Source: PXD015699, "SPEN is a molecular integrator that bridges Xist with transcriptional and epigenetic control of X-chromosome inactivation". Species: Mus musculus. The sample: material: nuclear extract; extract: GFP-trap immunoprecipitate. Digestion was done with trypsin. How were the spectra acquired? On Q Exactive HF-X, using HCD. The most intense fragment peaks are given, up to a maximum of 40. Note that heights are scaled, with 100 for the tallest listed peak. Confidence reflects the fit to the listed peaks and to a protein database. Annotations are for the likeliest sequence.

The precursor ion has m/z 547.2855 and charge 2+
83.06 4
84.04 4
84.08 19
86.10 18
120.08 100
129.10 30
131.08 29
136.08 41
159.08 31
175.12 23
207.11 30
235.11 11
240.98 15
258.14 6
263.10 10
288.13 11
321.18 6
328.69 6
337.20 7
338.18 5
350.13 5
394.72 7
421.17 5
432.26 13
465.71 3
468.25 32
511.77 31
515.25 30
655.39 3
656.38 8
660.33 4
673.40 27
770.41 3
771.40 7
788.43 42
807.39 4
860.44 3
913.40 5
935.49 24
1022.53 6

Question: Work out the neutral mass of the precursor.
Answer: 1092.556 Da, found by subtracting 1.00728 from the m/z and multiplying the difference by 2.

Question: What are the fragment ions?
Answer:
- imm(E-H2O), 84.04
- imm(K-NH3), 84.08
- imm(L/I), 86.10
- imm(F), 120.08
- y1-H2O+, 129.10
- a2+, 131.08
- b2+, 159.08
- int(SF-CO), 207.11
- int(SF), 235.11
- y2-H2O+, 258.14
- int(FD), 263.10
- b3-H2O+, 288.13
- y5-NH3++, 328.69
- y5++, 337.20
- int(SFD), 350.13
- y6++, 394.72
- b4+, 421.17
- y3+, 432.26
- b8-NH3++, 465.71
- y7++, 468.25
- y8++, 511.77
- y5-H2O+, 655.39
- y5+, 673.40
- y6-H2O+, 770.41
- y6-NH3+, 771.40
- y6+, 788.43
- y7+, 935.49
- y8+, 1022.53

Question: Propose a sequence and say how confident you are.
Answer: ASFDQLREK
Estimated probability: 0.99
Other contenders: none

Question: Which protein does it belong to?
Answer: Ankyrin repeat domain-containing protein 11 (Ankrd11, E9Q4F7), residues 1069 to 1077.

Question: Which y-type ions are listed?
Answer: y3, y5, y6, y7 and y8.